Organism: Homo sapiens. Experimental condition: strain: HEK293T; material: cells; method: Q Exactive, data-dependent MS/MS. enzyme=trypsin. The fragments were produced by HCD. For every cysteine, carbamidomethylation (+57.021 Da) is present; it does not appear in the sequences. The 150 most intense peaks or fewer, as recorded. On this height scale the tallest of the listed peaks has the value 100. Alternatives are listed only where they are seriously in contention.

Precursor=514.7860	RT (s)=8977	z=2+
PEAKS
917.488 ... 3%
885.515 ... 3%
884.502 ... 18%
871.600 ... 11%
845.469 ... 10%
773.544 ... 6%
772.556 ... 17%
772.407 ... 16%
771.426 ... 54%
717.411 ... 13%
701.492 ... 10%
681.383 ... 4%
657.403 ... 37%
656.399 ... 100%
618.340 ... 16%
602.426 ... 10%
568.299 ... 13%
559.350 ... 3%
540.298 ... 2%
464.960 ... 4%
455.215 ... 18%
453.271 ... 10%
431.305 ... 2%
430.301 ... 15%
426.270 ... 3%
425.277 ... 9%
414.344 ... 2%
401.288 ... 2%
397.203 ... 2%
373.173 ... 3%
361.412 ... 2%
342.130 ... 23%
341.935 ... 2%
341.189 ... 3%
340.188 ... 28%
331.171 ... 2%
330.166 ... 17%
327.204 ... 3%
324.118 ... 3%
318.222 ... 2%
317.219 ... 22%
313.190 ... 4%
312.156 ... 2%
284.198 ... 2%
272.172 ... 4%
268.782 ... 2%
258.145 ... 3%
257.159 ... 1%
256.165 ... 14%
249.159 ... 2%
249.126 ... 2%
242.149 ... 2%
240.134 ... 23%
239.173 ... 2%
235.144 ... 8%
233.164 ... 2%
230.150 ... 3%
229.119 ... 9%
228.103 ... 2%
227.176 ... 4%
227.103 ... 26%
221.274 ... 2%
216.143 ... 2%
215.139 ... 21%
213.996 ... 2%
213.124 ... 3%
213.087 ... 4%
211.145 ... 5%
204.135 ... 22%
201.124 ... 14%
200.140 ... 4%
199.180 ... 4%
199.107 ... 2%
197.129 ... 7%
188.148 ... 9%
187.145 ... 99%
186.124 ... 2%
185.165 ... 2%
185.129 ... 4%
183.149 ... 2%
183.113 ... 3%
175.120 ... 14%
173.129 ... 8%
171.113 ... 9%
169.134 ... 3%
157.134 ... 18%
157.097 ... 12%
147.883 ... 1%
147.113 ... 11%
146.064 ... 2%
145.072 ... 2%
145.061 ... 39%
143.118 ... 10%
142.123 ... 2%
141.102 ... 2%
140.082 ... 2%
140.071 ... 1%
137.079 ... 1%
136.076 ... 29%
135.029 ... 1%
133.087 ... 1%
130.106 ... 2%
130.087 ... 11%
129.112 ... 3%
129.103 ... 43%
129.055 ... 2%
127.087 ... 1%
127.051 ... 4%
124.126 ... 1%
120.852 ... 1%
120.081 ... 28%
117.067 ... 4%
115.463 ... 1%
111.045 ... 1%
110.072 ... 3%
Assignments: y1 +K = 147.113 | y2 +G = 204.135 | y3 +L = 317.219 | y4 +L = 430.301 | y5 +E = 559.350 | y6 +P = 656.399 | y7 +D = 771.426 | y8 +I = 884.502 | b1 +(+43.01)-T = 145.061 | b2 +I = 258.145 | b3 +D = 373.173 | y1-H2O = 129.103 | y1-NH3 = 130.087 | y2-H2O = 186.124 | b2-H2O = 240.134 | a1 = 117.067 | a2 = 230.150 | internal LLG = 284.198 | internal DPE-H2O = 324.118 | internal PEL = 340.188 | internal DPE = 342.130 | internal PELL = 453.271 | internal IDPE = 455.215 | y1-H2O isotope = 130.106 | b1 isotope = 146.064 | y3 isotope = 318.222 | internal PEL isotope = 341.189 | y4 isotope = 431.305 | y6 isotope = 657.403
Best candidate: (+43.01)-TIDPELLGK, 99%
Mods: carbamylation on the N-terminus; Chemical formula: C45H77N11O16; Calculated monoisotopic mass: 1027.5550 Da; Precursor mass error: +2.4 ppm; Bond coverage: 8 of 8; From protein: N-acetylglucosamine-6-sulfatase (GNS, P15586); Position in protein: 494-502; Neutral mass: 1027.557 Da